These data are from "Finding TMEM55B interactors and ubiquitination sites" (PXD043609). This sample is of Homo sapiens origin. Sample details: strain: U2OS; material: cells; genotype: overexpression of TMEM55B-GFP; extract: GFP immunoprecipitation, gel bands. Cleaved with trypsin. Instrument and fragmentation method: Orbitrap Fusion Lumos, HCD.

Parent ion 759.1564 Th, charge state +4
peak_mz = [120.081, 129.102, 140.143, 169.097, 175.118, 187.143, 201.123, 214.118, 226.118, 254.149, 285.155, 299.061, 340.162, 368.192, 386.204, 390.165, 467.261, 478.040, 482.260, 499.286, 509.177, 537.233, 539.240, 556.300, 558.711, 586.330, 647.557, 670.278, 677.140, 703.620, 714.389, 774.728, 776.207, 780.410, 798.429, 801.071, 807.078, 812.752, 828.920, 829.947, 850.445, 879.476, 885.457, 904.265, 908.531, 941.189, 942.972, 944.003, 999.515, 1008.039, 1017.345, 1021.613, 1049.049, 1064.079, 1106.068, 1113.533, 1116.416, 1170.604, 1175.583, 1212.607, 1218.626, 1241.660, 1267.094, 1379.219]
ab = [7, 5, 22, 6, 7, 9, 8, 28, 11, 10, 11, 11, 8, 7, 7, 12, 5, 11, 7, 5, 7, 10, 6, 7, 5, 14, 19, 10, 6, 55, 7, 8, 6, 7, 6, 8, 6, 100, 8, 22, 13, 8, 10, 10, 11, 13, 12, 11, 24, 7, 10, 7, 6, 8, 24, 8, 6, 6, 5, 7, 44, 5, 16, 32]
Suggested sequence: VNASLLPQNVLDLHGLHVDEALEHLMR (almost certain)
Molecular formula: C133H217N39O40S
Share of listed intensity explained: 42%
Bond coverage: 16 of 26
From protein: NEDD4-binding protein 2 (N4BP2, Q86UW6)
Residues: 1681-1707
Species: Homo sapiens
Order taken from the database: V1-N2, S4-L5, H14-H17, D19-A21, L22-E23, H24-M26
Fragment assignments: 175.118 y1+, 214.118 b2+, 285.155 b3+, 340.162 internal PQN, 386.204 internal NASL, 467.261 b5-H2O+, 556.300 y4+, 780.410 y20+++, 798.429 y6+, 812.752 y21+++, 828.920 y14++, 850.445 y22+++, 885.457 y15++, 942.972 y16++, 999.515 y17++, 1049.049 y18++, 1106.068 y19++, 1113.533 y9+, 1212.607 y10+, 1218.626 y21++